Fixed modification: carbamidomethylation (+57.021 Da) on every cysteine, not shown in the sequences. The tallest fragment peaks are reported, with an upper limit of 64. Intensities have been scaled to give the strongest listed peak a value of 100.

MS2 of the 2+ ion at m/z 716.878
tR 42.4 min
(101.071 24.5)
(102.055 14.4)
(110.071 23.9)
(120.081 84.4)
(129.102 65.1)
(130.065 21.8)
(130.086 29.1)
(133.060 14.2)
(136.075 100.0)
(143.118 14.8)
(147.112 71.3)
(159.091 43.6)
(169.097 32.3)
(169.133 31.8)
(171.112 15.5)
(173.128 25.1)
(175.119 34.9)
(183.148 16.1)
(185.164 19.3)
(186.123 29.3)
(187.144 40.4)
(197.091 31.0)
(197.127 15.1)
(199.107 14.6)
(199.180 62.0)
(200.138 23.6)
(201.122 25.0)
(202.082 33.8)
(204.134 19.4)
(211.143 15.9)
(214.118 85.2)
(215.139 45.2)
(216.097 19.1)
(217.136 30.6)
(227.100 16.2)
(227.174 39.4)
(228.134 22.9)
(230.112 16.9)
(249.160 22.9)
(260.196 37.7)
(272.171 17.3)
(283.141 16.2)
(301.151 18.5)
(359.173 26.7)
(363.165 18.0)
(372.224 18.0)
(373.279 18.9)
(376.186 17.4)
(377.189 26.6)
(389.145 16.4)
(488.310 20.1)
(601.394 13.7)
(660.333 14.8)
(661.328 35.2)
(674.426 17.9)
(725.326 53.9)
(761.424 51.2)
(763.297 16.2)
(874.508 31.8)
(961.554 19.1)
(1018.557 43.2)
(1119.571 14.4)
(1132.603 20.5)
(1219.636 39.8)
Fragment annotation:
- y1, 147.112
- y2, 260.196
- y3, 373.279
- y4, 488.310
- y5, 601.394
- y6, 761.424
- y7, 874.508
- y8, 961.554
- y9, 1018.557
- y10, 1132.603
- y11, 1219.636
- b2, 214.118
- b3, 301.151
- y1-H2O, 129.102
- y1-NH3, 130.086
- b2-NH3, 197.091
- b3-H2O, 283.141
- a2, 186.123
Best match: VNSNGSICLDILK, 0.99
Chemical formula: C60H105N17O21S | Calculated monoisotopic mass: 1431.7392 Da | From protein: Ubiquitin-conjugating enzyme E2 28 (UBC28, Q94F47) | Location: 78-90 | Cleavage: one end was not made by the enzyme | Residues the ladder does not order: V1-N2

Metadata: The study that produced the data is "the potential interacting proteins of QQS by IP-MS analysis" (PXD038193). The material is from Arabidopsis thaliana. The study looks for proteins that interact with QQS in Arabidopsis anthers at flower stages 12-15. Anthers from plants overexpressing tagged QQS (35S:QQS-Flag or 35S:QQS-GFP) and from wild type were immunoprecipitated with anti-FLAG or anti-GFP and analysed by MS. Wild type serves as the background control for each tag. Experimental condition: material: anthers; time: flower stage 12-15; genotype: QQS overexpression (35S:QQS-Flag); extract: anti-FLAG immunoprecipitation. Proteolytic enzyme: trypsin. Mass spectrometer LTQ, fragmentation HCD.